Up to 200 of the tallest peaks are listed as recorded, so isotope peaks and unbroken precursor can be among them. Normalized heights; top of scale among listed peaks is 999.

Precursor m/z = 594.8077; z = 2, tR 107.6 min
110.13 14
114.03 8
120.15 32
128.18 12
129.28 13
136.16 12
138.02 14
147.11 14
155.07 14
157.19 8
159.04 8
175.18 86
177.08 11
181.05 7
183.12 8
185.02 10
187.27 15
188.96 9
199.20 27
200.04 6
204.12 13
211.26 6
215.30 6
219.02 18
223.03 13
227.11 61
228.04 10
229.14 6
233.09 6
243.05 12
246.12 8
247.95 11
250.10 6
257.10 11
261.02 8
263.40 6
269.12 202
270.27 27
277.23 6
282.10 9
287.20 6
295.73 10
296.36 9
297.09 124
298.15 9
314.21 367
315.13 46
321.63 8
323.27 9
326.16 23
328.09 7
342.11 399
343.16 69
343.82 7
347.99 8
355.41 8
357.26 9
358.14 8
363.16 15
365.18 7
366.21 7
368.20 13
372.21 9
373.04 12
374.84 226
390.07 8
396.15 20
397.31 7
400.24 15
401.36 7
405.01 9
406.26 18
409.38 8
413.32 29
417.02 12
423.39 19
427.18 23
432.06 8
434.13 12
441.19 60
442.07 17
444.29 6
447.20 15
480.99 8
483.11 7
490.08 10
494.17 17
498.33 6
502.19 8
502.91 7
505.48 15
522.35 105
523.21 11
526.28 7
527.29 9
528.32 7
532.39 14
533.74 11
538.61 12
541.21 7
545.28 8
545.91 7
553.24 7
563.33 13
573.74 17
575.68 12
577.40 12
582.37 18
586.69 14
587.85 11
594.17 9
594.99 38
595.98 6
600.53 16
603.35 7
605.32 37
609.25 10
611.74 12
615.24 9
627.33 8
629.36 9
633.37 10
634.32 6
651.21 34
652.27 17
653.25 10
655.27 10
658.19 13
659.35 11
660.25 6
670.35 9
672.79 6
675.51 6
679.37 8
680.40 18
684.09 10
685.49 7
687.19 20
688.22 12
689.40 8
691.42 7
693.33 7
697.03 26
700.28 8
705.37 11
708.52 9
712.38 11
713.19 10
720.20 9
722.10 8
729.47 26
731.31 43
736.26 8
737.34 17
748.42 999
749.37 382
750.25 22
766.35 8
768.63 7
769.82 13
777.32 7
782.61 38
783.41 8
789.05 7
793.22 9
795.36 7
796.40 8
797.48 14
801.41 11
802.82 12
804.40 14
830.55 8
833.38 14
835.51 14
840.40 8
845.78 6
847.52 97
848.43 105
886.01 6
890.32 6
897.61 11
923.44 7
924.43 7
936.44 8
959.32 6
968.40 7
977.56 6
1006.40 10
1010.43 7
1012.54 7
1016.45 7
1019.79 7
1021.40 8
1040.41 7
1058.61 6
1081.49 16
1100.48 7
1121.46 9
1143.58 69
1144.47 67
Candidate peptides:
1) C[Nethylmaleimide]LVPEVTFR - near certain
Modified residues: N-ethylmaleimide on C1
Chemical formula: C54H85N13O15S
Calculated mass: 1187.6009 Da
Error: -0.0 ppm
Matched intensity: 52%
Bonds covered: 5 of 8
Residues the ladder does not order: C1-L2, V6-F8
Interpreted peaks:
mz,ion
175.18,y1 +R
522.35,y4 +VTF
326.16,y5²⁺ +E
748.42,y6 +P
374.84,y6²⁺
847.52,y7 +V
342.11,b2 +C[Nethylmaleimide]L
441.19,b3 +V
731.31,y6-NH3
314.21,a2
413.32,a3
120.15,imm F
442.07,b3 iso1
523.21,y4 iso1
749.37,y6 iso1

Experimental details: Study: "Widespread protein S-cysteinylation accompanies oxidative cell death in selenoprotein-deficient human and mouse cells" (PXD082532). Species in the dataset: Homo sapiens and Mus musculus. Recorded for this sample: extract: in-gel tryptic digest. The peptides come from proteins digested with trypsin. How were the spectra acquired? On Orbitrap Fusion Lumos, using HCD. The fragment scans are low resolution (about ±0.5 m/z).